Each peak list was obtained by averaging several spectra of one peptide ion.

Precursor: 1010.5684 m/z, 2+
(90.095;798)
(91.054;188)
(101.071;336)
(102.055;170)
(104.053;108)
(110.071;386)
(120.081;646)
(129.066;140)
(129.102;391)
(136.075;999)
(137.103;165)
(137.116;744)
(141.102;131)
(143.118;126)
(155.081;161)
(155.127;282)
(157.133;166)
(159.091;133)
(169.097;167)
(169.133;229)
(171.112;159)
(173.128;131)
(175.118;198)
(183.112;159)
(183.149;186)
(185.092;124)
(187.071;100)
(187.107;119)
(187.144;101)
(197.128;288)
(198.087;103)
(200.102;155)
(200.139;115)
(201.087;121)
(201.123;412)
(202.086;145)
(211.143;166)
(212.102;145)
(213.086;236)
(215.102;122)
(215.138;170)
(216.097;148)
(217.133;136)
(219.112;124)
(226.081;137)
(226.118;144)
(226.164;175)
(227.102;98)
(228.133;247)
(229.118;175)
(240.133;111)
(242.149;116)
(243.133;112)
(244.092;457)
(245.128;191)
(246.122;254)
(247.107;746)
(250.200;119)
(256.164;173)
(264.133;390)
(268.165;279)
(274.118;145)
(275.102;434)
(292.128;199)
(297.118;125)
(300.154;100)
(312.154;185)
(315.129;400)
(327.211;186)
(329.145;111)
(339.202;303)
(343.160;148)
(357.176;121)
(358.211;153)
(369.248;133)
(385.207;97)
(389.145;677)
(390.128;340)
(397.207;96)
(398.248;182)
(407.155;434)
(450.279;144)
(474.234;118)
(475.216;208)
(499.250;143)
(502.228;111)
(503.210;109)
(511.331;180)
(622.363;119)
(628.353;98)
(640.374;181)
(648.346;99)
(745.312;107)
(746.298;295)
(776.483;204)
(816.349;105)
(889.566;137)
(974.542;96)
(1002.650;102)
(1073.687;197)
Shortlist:
- QYDINEAIALLK[Label:13C(6)15N(2)]ELATAK[Label:13C(6)15N(2)], 99%
Mods: a heavy SILAC label on K12 and a heavy SILAC label on K18; Elemental formula: C78[13C]12H150N18[15N]4O29; Explained intensity: 41%; Source protein: Large ribosomal subunit protein uL1 (rplA, P0A7L0); Protein's organism: Escherichia coli
Fragment assignments:
  155.127 y_1+
  226.164 y_2+
  327.211 y_3+
  398.248 y_4+
  511.331 y_5+
  640.374 y_6+
  776.483 y_7+
  889.566 y_8+
  1002.650 y_9+
  1073.687 y_10+
  292.128 b_2+
  407.155 b_3+
  137.116 y_1-H2O+
  622.363 y_6-H2O+
  274.118 b_2-H2O+
  275.102 b_2-NH3+
  389.145 b_3-H2O+
  390.128 b_3-NH3+
  502.228 b_4-H2O+
  503.210 b_4-NH3+
  745.312 b_6-H2O+
  746.298 b_6-NH3+
  816.349 b_7-H2O+
  101.071 a_1+
  264.133 a_2+
  256.164 internal AIA
  297.118 internal NEA-H2O
  315.129 internal NEA
  343.160 internal DIN
  357.176 internal INE
  369.248 internal AIAL
  385.207 internal EAIA
  450.279 internal K[Label:13C(6)15N(2)]ELA
  102.055 imm. E
  136.075 imm. Y

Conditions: Taxon: Escherichia coli. The data were collected using HCD fragmentation.